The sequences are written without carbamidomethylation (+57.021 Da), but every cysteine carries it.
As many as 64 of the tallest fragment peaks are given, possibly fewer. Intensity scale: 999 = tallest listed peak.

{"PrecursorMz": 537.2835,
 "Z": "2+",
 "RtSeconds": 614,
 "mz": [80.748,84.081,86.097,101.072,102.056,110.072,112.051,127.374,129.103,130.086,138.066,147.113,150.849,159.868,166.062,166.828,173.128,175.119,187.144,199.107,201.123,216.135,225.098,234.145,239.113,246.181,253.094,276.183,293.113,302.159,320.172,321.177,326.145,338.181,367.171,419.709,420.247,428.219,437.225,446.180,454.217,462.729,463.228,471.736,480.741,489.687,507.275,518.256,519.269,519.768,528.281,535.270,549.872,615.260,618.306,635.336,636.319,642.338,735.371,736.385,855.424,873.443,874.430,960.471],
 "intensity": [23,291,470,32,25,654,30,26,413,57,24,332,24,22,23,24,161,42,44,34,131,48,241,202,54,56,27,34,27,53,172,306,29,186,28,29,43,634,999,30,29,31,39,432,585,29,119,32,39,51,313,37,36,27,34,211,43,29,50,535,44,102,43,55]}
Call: ISHTQSVSSK (99%)
Formula: C44H76N14O17; Share of listed intensity explained: 88%; Bond coverage: 9 of 9; Taxon: Homo sapiens; Order taken from the database: none
Ion assignments: 147.11 = y1, 234.15 = y2, 321.18 = y3, 420.25 = y4, 507.28 = y5, 635.34 = y6, 736.39 = y7, 873.44 = y8, 437.23 = y8(2+), 960.47 = y9, 480.74 = y9(2+), 201.12 = b2, 338.18 = b3, 129.10 = y1-18, 130.09 = y1-17, 216.14 = y2-18, 618.31 = y6-17, 855.42 = y8-18, 428.22 = y8-18(2+), 471.74 = y9-18(2+), 320.17 = b3-18, 173.13 = a2, 528.28 = precursor-18(2+), 225.10 = internal-SH, 239.11 = internal-HT, 326.15 = internal-SHT, 367.17 = internal-HTQ, 84.08 = immonium K-17, 86.10 = immonium L/I, 101.07 = immonium Q, 110.07 = immonium H

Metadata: Sample source (organism): Homo sapiens. The sample: material: peripheral blood mononuclear cell nuclear extract; treatment: none (nuclear proteome); extract: nuclear extract, FASP digest; method: label-free, UPS2 spike-in. Fragmentation by HCD.